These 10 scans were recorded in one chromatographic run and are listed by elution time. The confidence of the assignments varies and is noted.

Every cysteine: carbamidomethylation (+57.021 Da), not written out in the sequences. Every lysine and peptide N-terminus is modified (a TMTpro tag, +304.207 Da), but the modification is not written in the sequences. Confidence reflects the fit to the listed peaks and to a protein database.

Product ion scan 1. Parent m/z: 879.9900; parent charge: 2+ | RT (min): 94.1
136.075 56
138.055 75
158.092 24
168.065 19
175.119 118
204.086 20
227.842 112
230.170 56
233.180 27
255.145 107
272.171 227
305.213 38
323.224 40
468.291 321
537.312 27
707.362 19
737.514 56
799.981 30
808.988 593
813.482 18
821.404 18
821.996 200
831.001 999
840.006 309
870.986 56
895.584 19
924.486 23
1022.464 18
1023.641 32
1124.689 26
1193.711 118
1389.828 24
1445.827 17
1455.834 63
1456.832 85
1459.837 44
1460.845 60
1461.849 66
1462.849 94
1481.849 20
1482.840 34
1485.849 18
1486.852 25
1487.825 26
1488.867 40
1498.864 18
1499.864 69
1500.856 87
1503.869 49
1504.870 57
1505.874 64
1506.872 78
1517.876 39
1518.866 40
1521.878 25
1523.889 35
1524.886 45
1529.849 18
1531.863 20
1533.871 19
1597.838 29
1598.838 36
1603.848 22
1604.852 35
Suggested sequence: KGTQTS[+79.9663]PVPR
Estimated confidence: 0.99
Mods: phosphorylation on S6; Theoretical neutral mass: 1757.9686 Da; Bond coverage: 7 of 9; Protein match: Zinc finger protein 423 (ZNF423, Q2M1K9)
Labelled peaks: 158.092: y(1)-NH3 | 175.119: y(1) | 255.145: y(2)-NH3 | 272.171: y(2) | 305.213: intact tag | 468.291: y(4) | 537.312: y(5)-H3PO4 | 737.514: b(1) | 831.001: prec-H3PO4 2+ | 870.986: prec-H2O 2+ | 895.584: b(3) | 924.486: y(9)-H3PO4 | 1022.464: y(9) | 1023.641: b(4) | 1124.689: b(5) | 1193.711: b(6)-H3PO4 | 1389.828: b(8)-H3PO4

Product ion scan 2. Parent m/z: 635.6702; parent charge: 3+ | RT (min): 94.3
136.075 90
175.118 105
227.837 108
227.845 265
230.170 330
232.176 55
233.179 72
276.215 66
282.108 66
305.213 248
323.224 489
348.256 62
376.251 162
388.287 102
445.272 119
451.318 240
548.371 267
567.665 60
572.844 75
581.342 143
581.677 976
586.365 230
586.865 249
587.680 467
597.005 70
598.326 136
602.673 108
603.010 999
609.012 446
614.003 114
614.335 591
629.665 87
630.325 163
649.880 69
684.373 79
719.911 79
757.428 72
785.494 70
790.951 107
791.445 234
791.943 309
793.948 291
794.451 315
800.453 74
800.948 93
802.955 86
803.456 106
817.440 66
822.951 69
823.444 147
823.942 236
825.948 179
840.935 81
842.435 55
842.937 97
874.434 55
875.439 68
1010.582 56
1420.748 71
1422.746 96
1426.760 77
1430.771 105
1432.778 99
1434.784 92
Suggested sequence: GINGGPSRM[+15.9949]S[+79.9663]PK
Estimated confidence: 0.75
Runners-up: GINGGPS[+79.9663]RM[+15.9949]SPK (0.15)
Protein match: Ataxin-2-like protein (ATXN2L, Q8WWM7)
Labelled peaks for the first candidate: 305.213: intact tag | 451.318: y(1) | 548.371: y(2) | 603.010: prec-H3PO4 3+ | 614.335: prec-CH4SO 3+ | 629.665: prec-H2O 3+ | 630.325: b(10)-H3PO4 2+ | 800.453: b(6)

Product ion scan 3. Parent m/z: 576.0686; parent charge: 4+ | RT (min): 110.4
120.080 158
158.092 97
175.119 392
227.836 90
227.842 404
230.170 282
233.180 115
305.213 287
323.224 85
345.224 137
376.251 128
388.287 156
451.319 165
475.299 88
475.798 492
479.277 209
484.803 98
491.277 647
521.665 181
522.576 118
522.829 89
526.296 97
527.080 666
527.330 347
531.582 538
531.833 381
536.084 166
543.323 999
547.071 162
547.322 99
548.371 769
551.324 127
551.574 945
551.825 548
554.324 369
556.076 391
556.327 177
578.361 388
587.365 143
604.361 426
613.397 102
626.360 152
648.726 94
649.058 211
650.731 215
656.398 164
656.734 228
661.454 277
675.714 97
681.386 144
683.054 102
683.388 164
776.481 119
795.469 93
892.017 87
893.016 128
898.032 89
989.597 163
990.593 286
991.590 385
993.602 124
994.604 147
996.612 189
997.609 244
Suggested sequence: GSKS[+79.9663]PKT[+79.9663]PTGLR
Estimated confidence: 0.80
Runners-up: GS[+79.9663]KSPKT[+79.9663]PTGLR (0.05)
Protein match: Nucleolar protein 8 (NOL8, Q76FK4)
Labelled peaks for the first candidate: 158.092: y(1)-NH3 | 175.119: y(1) | 305.213: intact tag | 345.224: y(3) | 475.798: b(4)-H3PO4 2+ | 526.296: y(5)-NH3 | 543.323: y(5) | 551.574: prec-H3PO4 4+ | 551.825: prec-H3PO4 4+ iso1 | 578.361: y(8)-H3PO4 2+ | 626.360: y(6)-H3PO4

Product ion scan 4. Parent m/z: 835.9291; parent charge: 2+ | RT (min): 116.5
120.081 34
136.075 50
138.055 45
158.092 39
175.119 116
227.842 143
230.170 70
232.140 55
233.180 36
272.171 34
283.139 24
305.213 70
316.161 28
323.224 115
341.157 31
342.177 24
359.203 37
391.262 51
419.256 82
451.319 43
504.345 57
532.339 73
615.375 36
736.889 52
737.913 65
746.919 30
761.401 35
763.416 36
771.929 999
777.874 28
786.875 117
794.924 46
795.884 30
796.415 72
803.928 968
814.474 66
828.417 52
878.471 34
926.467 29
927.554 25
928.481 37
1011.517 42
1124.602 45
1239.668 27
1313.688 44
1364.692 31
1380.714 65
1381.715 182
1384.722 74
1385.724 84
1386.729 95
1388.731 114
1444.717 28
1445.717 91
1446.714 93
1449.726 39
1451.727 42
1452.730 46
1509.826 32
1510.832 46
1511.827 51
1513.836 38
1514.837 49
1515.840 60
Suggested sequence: NLM[+15.9949]AQLQETM[+15.9949]R
Estimated confidence: 0.90
Mods: oxidation on M3 and oxidation on M10; Theoretical neutral mass: 1669.8452 Da; Bond coverage: 4 of 10; Protein match: GTPase-activating protein and VPS9 domain-containing protein 1 (GAPVD1, Q14C86)
Labelled peaks: 158.092: y(1)-NH3 | 175.119: y(1) | 305.213: intact tag | 359.203: y(3)-CH4SO | 391.262: a(1) | 419.256: b(1) | 504.345: a(2) | 532.339: b(2) | 615.375: b(3)-CH4SO | 803.928: prec-CH4SO 2+ | 814.474: b(5)-CH4SO | 878.471: b(5) | 927.554: b(6)-CH4SO | 928.481: y(8)-CH4SO

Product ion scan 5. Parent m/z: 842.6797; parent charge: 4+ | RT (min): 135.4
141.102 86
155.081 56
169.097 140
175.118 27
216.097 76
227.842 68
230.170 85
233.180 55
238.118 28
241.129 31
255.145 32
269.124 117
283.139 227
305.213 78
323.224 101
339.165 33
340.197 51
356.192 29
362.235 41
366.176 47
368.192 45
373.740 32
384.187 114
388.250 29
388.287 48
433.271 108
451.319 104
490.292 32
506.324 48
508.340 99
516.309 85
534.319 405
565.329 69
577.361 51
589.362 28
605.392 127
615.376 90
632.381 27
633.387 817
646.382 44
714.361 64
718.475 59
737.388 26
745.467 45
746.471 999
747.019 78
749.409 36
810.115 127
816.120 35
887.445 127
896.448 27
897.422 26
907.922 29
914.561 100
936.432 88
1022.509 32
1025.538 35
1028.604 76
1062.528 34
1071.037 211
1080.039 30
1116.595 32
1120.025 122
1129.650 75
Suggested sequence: GATVLPANTPGNVGSGKDQCCS[+79.9663]GK
Estimated confidence: 0.98
Mods: phosphorylation on S22; Theoretical neutral mass: 3366.6883 Da; Bond coverage: 12 of 23; Protein match: Oxysterol-binding protein 1 (OSBP, P22059)
Labelled peaks: 141.102: PA-CO internal | 155.081: PG internal | 169.097: PA internal | 216.097: NT internal | 269.124: PGN internal | 283.139: PAN internal | 305.213: intact tag | 362.235: b(1) | 368.192: PGNV internal | 384.187: PANT internal | 433.271: b(2) | 451.319: y(1) | 506.324: a(3) | 508.340: y(2) | 516.309: b(3)-H2O | 534.319: b(3) | 577.361: y(3)-H3PO4 | 605.392: a(4) | 615.376: b(4)-H2O | 633.387: b(4) | 718.475: a(5) | 737.388: y(4)-H3PO4 | 746.471: b(5) | 747.019: y(15) 3+ | 887.445: y(11)-H3PO4 2+ | 897.422: y(5)-H3PO4 | 907.922: y(10) 2+ | 914.561: b(7) | 936.432: y(11) 2+ | 1022.509: y(14)-H3PO4 2+ | 1028.604: b(8) | 1071.037: y(15)-H3PO4 2+ | 1120.025: y(15) 2+ | 1129.650: b(9)

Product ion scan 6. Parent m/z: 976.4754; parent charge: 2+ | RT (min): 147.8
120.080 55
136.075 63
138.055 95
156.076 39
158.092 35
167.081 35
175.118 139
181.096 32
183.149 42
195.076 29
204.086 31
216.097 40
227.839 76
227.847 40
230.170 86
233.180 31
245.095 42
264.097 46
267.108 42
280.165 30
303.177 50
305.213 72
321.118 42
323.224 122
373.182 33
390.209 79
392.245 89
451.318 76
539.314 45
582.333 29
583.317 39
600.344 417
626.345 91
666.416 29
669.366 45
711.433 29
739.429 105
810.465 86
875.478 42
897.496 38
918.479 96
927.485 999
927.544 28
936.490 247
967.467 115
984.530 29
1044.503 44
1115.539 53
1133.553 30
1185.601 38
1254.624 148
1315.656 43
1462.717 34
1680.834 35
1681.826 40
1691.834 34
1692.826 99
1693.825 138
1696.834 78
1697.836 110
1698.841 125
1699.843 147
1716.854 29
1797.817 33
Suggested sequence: SFSLASSSNS[+79.9663]PISQR
Estimated confidence: 0.99
Mods: phosphorylation on S10; Theoretical neutral mass: 1950.9373 Da; Bond coverage: 12 of 14; Protein match: Oxysterol-binding protein-related protein 11 (OSBPL11, Q9BXB4)
Labelled peaks: 120.080: Imm-F | 158.092: y(1)-NH3 | 175.118: y(1) | 216.097: SQ internal | 303.177: y(2) | 305.213: intact tag | 373.182: y(3)-NH3 | 390.209: y(3) | 392.245: b(1) | 539.314: b(2) | 582.333: y(5)-H2O | 583.317: y(5)-NH3 | 600.344: y(5) | 626.345: b(3) | 669.366: y(6)-H3PO4 | 711.433: a(4) | 739.429: b(4) | 810.465: b(5) | 897.496: b(6) | 927.485: prec-H3PO4 2+ | 967.467: prec-H2O 2+ | 984.530: b(7) | 1044.503: y(10)-H3PO4 | 1115.539: y(11)-H3PO4 | 1185.601: b(9) | 1254.624: b(10)-H3PO4 | 1315.656: y(13)-H3PO4 | 1462.717: y(14)-H3PO4

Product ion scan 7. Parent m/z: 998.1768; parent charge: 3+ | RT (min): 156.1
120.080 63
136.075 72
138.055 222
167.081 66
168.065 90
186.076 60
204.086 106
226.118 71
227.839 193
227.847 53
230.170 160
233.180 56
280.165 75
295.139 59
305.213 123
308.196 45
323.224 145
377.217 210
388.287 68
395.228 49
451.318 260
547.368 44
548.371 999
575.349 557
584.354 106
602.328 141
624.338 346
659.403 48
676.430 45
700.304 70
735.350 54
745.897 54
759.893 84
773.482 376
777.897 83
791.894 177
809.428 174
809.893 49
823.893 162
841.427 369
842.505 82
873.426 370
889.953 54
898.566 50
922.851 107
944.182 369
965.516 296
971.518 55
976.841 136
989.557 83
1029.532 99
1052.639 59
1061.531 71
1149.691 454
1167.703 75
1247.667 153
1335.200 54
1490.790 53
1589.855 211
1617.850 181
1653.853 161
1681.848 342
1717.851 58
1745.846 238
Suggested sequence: M[+15.9949]ESM[+15.9949]NRPYTSLVPPLS[+79.9663]PQPK
Estimated confidence: 0.90
Mods: oxidation on M1, oxidation on M4 and phosphorylation on S16; Theoretical neutral mass: 2991.5096 Da; Bond coverage: 6 of 19; Protein match: Ras-associated and pleckstrin homology domains-containing protein 1 (RAPH1, Q70E73)
Labelled peaks: 136.075: Imm-Y | 226.118: PQ internal | 305.213: intact tag | 308.196: PPL internal | 451.318: y(1) | 548.371: y(2) | 575.349: y(8)-H3PO4 2+ | 624.338: y(8) 2+ | 659.403: y(3)-NH3 | 676.430: y(3) | 700.304: PPLS[+79.9663]PQ internal | 773.482: y(4) | 823.893: b(11) 2+ | 842.505: y(5)-H3PO4 | 873.426: b(12) 2+ | 965.516: prec-H3PO4 3+ | 976.841: prec-CH4SO 3+ | 1052.639: y(7)-H3PO4 | 1061.531: b(16)-H3PO4 2+ | 1149.691: y(8)-H3PO4 | 1247.667: y(8) | 1681.848: b(12)-CH4SO | 1717.851: a(12) | 1745.846: b(12)

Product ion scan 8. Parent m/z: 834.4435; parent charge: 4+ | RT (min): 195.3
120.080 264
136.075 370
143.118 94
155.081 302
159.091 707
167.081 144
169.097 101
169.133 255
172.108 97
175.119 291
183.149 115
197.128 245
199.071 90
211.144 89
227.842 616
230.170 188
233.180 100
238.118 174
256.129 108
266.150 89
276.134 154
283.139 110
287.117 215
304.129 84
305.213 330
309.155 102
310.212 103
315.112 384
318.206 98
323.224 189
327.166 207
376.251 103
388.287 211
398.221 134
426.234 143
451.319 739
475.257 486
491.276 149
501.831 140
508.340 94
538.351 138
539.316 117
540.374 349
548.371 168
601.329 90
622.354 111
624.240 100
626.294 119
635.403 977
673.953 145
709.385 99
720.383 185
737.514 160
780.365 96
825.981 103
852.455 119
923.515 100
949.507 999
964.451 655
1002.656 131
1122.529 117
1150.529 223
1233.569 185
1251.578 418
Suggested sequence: ADTQDEWTPGTAVLTSPVLVPGCPSK
Estimated confidence: 0.90
Mods: only the fixed ones; Theoretical neutral mass: 3333.7412 Da; Bond coverage: 12 of 25; Protein match: Methyl-CpG-binding domain protein 1 (MBD1, Q9UIS9)
Labelled peaks: 155.081: PG internal | 159.091: Imm-W | 169.133: PV-CO internal | 197.128: PV internal | 238.118: TPG-H2O internal | 256.129: TPG internal | 305.213: intact tag | 310.212: PVL internal | 315.112: PGC internal | 318.206: y(3) 2+ | 327.166: PGTA internal | 376.251: b(1) | 398.221: y(4) 2+ | 426.234: PGTAV internal | 451.319: y(1) | 475.257: y(6) 2+ | 491.276: b(2) | 538.351: y(2) | 539.316: PGTAVL internal | 622.354: y(9)-NH3 2+ | 635.403: y(3) | 720.383: b(4) | 852.455: y(5) | 949.507: y(6) | 964.451: b(6) | 1122.529: a(7) | 1150.529: b(7) | 1233.569: b(8)-H2O | 1251.578: b(8)

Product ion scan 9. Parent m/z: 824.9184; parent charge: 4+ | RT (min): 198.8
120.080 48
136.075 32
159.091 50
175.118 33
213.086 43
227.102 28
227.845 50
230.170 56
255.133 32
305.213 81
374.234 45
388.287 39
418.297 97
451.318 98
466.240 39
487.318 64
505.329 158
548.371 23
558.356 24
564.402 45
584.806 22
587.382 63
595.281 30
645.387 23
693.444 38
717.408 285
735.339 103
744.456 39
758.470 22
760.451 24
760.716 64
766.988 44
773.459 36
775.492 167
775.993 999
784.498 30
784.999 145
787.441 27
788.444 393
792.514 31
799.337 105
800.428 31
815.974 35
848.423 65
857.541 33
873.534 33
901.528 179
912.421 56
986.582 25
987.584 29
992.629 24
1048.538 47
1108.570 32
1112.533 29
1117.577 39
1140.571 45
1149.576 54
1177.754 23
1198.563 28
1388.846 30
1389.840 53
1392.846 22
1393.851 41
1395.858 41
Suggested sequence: LSPDAIPGKWTS[+79.9663]QDSLLGM[+15.9949]EFSGR
Estimated confidence: 0.65
Runners-up: LSPDAIPGKWT[+79.9663]SQDSLLGM[+15.9949]EFSGR (0.25); LSPDAIPGKWTSQDS[+79.9663]LLGM[+15.9949]EFSGR (0.05)
Protein match: Fatty acid synthase (FASN, P49327)
Labelled peaks for the first candidate: 120.080: Imm-F | 159.091: Imm-W | 175.118: y(1) | 305.213: intact tag | 418.297: b(1) | 466.240: y(4) | 487.318: b(2)-H2O | 505.329: b(2) | 587.382: PGK internal | 595.281: y(5) | 717.408: b(4) | 735.339: y(7)-CH4SO | 744.456: b(9) 2+ | 760.451: a(5) | 773.459: PGKW internal | 788.444: b(5) | 799.337: y(7) | 800.428: prec-H3PO4 4+ | 848.423: y(8)-CH4SO | 873.534: a(6) | 901.528: b(6) | 912.421: y(8) | 1048.538: y(10)-CH4SO | 1112.533: y(10) | 1149.576: y(18)-H3PO4 2+ | 1198.563: y(18) 2+

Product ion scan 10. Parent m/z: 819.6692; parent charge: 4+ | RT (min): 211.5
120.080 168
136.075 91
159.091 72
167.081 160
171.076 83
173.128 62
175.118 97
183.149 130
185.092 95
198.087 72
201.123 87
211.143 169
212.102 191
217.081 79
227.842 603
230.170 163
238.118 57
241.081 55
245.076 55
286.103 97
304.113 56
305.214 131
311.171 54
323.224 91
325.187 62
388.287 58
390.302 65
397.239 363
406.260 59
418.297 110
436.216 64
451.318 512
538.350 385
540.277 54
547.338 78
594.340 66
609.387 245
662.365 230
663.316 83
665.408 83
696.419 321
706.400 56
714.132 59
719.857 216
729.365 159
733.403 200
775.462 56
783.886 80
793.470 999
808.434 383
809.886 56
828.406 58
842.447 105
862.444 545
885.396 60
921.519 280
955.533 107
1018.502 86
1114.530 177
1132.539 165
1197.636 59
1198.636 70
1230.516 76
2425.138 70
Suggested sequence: LEDAES[+79.9663]SNPNLQSLLSTDALPSASK
Estimated confidence: 0.50
Runners-up: LEDAESS[+79.9663]NPNLQSLLSTDALPSASK (0.45)
Protein match: Histone chaperone ASF1A (ASF1A, Q9Y294)
Labelled peaks for the first candidate: 167.081: PS-H2O internal | 173.128: SL-CO internal | 183.149: LP-CO internal | 185.092: PS internal | 201.123: SL internal | 211.143: LP internal | 212.102: NP internal | 217.081: TD internal | 245.076: ED internal | 286.103: STD-H2O internal | 304.113: STD internal | 305.214: intact tag | 325.187: PNL internal | 390.302: a(1) | 397.239: y(5) 2+ | 418.297: b(1) | 451.318: y(1) | 538.350: y(2) | 540.277: PNLQS internal | 547.338: b(2) | 609.387: y(3) | 662.365: b(3) | 696.419: y(4) | 733.403: b(4) | 775.462: y(5)-H2O | 793.470: y(5) | 862.444: b(5) | 1018.502: b(7)-H3PO4 | 1132.539: b(8)-H3PO4 | 1230.516: b(8)

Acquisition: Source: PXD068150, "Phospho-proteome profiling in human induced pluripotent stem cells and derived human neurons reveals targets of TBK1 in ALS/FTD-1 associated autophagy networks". Origin (species): Homo sapiens. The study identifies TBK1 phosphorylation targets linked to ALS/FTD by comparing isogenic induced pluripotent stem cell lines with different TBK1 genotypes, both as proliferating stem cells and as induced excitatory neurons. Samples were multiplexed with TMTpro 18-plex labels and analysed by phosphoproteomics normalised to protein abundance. The sample: method: TMTpro 18-plex, Orbitrap HCD MS2. The protein sample was treated with trypsin for digestion. Fragmented by HCD.